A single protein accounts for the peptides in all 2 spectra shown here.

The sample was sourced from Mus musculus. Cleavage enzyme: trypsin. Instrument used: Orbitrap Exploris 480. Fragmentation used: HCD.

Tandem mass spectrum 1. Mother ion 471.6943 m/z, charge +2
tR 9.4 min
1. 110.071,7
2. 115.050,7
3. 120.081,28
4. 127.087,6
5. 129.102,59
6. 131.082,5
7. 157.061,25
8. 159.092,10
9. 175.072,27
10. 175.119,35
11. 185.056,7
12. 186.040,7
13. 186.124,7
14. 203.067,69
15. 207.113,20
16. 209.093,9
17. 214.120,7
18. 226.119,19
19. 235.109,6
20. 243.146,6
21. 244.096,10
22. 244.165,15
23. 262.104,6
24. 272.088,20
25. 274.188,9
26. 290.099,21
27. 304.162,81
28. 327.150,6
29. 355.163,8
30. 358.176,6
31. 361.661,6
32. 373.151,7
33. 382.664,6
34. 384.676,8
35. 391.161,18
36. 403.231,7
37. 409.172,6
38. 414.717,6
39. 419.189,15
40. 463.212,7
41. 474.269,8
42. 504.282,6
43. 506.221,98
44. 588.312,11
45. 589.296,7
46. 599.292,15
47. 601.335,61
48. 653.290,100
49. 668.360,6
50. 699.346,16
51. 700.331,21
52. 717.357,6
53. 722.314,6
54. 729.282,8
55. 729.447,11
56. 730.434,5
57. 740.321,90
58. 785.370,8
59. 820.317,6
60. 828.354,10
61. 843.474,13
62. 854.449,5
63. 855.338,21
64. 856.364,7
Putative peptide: SN(deam)SFSDER, fairly confident, 95%
Assigned peaks:
* 653.290 = y5
* 506.221 = y4
* 740.321 = y6
* 304.162 = y2
* 203.067 = b2
* 175.119 = y1
* 120.081 = Imm-F
* 175.072 = a2
* 290.099 = b3
* 272.088 = b3-18
* 207.113 = SF-28 internal
* 419.189 = y3
* 186.040 = b2-17
* 185.056 = b2-18
* 361.661 = y6-18^2+
* 327.150 = y5^2+
* 722.314 = y6-18
* 262.104 = a3
* 235.109 = SF internal

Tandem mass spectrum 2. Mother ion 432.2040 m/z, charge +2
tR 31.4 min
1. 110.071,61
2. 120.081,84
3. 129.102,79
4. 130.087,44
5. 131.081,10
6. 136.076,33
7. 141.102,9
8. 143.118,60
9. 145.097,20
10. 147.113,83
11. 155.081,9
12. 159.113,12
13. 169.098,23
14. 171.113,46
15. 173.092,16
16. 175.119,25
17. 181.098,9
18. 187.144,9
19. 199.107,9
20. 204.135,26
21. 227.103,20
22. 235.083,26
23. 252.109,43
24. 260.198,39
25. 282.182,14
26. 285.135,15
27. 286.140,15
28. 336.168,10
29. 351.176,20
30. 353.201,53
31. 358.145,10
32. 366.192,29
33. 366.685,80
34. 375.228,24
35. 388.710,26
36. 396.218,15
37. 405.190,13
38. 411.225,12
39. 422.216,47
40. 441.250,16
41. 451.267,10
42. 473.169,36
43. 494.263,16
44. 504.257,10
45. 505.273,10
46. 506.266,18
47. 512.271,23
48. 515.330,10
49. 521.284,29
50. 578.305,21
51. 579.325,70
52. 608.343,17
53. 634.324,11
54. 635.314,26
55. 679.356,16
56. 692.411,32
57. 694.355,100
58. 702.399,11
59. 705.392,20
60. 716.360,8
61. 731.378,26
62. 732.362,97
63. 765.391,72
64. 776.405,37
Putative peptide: MPEMN(deam)IK, confident, 99%
Assigned peaks:
* 732.362 = y6
* 147.113 = y1
* 366.685 = y6^2+
* 129.102 = y1-18
* 130.087 = y1-17
* 260.198 = y2
* 473.169 = PEMN(deam) internal
* 635.314 = y5
* 375.228 = y3
* 506.266 = y4
* 358.145 = b3

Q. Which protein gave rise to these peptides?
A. AHNAK nucleoprotein (Ahnak, E9Q616).